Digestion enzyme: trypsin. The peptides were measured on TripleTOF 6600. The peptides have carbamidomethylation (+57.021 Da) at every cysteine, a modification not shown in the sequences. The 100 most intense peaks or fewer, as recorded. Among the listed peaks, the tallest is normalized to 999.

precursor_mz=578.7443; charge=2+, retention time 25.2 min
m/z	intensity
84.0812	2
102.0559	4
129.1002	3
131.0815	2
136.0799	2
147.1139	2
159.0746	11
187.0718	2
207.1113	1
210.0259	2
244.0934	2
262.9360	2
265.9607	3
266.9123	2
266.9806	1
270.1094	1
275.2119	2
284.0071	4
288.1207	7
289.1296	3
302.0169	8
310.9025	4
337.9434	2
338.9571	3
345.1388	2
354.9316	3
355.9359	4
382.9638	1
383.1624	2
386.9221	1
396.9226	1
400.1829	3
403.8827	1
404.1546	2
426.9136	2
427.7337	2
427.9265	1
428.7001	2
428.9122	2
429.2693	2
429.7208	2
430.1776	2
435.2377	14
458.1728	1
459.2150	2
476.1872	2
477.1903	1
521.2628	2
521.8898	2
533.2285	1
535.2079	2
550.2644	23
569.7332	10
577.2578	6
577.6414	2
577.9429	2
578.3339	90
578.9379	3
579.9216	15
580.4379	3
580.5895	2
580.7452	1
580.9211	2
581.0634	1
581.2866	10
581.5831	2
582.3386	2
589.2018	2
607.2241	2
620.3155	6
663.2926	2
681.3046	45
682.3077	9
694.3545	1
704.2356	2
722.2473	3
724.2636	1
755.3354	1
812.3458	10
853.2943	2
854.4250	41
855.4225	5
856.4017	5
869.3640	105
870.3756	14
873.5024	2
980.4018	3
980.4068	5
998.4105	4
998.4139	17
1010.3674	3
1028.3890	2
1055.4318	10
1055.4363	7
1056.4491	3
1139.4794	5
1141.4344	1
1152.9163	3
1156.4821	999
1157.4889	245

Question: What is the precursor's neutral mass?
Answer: From (m/z − 1.00728) × 2 we get 1155.474 Da.

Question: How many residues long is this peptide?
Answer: A total of 10 residues.

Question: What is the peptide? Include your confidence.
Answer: {"TGEGMMDCKK": "firm, 99%"}

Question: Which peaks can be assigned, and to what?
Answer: 147.1139 (y1), 435.2377 (y3), 550.2644 (y4), 681.3046 (y5), 812.3458 (y6), 869.3640 (y7), 998.4139 (y8), 1055.4318 (y9), 159.0746 (b2), 288.1207 (b3), 345.1388 (b4), 607.2241 (b6), 722.2473 (b7), 1010.3674 (b9), 663.2926 (y5-H2O), 980.4018 (y8-H2O), 270.1094 (b3-H2O), 458.1728 (b5-H2O), 704.2356 (b7-H2O), 131.0815 (a2), 569.7332 (p-H2O²⁺), 1156.4821 (p), 84.0812 (immonium K-NH3), 102.0559 (immonium E), 682.3077 (y5 M+1), 1157.4889 (p M+1)

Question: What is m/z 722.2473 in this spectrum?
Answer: Ion: b7. m/z: 722.2473. Corresponds to the first 7 residues (TGEGMMD), charge 1+.

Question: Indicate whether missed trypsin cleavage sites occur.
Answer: The missed-cleavage count is 1, with no cut after K9.

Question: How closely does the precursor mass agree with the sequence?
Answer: m/z (calc) = 578.7434; error = +1.6 ppm.